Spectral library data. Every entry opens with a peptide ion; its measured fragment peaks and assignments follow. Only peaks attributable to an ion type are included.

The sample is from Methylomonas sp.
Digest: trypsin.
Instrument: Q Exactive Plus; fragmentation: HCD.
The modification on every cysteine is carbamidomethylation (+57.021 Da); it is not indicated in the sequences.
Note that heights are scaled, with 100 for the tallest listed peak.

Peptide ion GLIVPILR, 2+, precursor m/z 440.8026
112.087 1 imm R-NH3
143.118 40 a(2)
157.109 1 y(1)-H2O
158.093 3 y(1)-NH3
169.134 1 int. VP-CO
171.113 23 b(2)
175.119 24 y(1)
183.150 12 int. PI-CO
185.165 15 int. IV-CO
197.129 2 int. VP
199.181 2 int. LI-CO
211.144 13 int. PI
213.160 4 int. IV
227.175 2 int. LI
249.674 17 y(4)^2
271.177 10 y(2)-NH3
284.197 23 b(3)
288.204 6 y(2)
310.213 2 int. IVP
324.226 5 int. PIL
384.261 2 y(3)-NH3
401.288 5 y(3)
480.329 2 y(4)-H2O
481.314 12 y(4)-NH3
498.340 100 y(4)
580.384 3 y(5)-NH3
597.409 41 y(5)
710.493 26 y(6)
Confidence in the match: 99%

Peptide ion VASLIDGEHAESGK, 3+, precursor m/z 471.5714
110.072 28 imm H
129.103 37 y(1)-H2O
130.086 17 y(1)-NH3
143.118 100 a(2)
147.113 16 y(1)
159.076 8 int. AS
171.113 62 b(2)
173.129 81 int. SL-CO
183.113 7 int. SL-H2O
186.124 7 y(2)-H2O
201.124 38 int. SL
204.134 14 y(2)
209.104 6 int. HA
229.118 8 int. ID
240.135 9 b(3)-H2O
258.146 7 b(3)
291.166 21 y(3)
314.657 8 y(6)^2
324.130 8 int. GEH
338.145 6 int. EHA
395.167 6 int. GEHA
402.200 9 y(4)-H2O
407.689 17 y(8)^2
420.208 10 y(4)
439.156 9 int. DGEH
465.202 20 y(9)^2
491.246 25 y(5)
521.743 15 y(10)^2
628.306 30 y(6)
814.369 33 y(8)
929.397 57 y(9)
1024.465 7 y(10)-H2O
1042.480 24 y(10)
Confidence in the match: 99%

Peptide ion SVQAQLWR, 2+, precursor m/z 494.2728
101.071 28 imm Q
112.087 5 imm R-NH3
158.093 8 y(1)-NH3
159.094 8 imm W
159.113 100 a(2)
172.107 4 int. QA-CO
175.119 47 y(1)
187.108 14 b(2)
200.103 10 int. QA
315.167 5 b(3)
328.161 7 int. QAQ
344.174 9 y(2)-NH3
361.198 17 y(2)
474.283 15 y(3)
585.315 7 y(4)-NH3
602.341 16 y(4)
673.378 35 y(5)
784.411 15 y(6)-NH3
801.438 46 y(6)
Confidence in the match: 99%

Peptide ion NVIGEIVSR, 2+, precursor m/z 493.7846
102.055 5 imm E
112.088 5 imm R-NH3
143.118 22 int. IG-CO
158.092 6 y(1)-NH3
159.113 9 int. VS-CO
169.097 19 int. VS-H2O
171.113 3 int. IG
175.119 28 y(1)
186.124 100 a(2)
187.108 5 int. VS
214.119 33 b(2)
245.124 6 y(2)-NH3
262.153 5 y(2)
300.155 14 int. IGE
344.192 5 y(3)-NH3
361.219 4 y(3)
399.225 3 int. VIGE
474.306 14 y(4)
603.348 6 y(5)
660.367 56 y(6)
773.451 77 y(7)
Confidence in the match: 99%